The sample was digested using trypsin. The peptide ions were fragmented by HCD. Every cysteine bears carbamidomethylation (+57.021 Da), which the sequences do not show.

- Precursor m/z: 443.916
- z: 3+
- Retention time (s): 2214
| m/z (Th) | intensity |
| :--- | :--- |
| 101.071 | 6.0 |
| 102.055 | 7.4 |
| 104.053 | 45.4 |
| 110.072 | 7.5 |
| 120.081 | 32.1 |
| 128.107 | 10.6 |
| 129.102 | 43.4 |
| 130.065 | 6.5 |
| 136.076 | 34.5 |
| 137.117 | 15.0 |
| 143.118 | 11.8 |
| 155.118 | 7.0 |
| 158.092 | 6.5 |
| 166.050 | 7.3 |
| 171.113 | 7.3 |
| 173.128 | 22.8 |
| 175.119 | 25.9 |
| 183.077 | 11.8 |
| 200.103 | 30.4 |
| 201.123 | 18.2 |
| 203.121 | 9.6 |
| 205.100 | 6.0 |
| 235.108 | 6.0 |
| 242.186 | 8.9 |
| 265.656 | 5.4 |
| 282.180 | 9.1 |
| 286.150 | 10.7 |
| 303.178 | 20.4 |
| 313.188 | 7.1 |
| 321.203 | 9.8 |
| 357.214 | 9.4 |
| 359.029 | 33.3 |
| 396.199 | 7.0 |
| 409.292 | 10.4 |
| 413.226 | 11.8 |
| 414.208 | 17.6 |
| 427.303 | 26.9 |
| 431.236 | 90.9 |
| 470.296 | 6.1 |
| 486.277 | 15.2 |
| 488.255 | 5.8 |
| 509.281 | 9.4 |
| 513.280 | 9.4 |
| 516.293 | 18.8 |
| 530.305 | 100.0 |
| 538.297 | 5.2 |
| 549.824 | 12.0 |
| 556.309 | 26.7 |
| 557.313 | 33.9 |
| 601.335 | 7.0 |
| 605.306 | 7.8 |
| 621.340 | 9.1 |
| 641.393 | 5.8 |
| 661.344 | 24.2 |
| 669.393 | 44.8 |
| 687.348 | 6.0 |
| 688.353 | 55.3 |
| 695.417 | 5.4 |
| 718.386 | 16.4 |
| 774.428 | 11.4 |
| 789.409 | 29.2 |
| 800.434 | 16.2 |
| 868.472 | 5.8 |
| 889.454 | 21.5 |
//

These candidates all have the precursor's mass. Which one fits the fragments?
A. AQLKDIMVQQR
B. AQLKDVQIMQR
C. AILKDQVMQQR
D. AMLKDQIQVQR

A fits best.

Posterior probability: 0.99
Fragment matches:
immonium Q 101.071
immonium M 104.053
y1-NH3 158.092
y1 175.119
b2-NH3 183.077
b2 200.103
internal LK 242.186
y4²⁺ 265.656
y2-NH3 286.150
y2 303.178
b3 313.188
internal LKD 357.214
y3-H2O 413.226
y3-NH3 414.208
y3 431.236
internal LKDI 470.296
internal KDIM 488.255
y8²⁺ 509.281
y4-NH3 513.280
y4 530.305
b5-H2O 538.297
b5 556.309
y9-NH3²⁺ 557.313
y10-NH3²⁺ 621.340
y5 661.344
b6 669.393
y6 774.428
b7 800.434
y7 889.454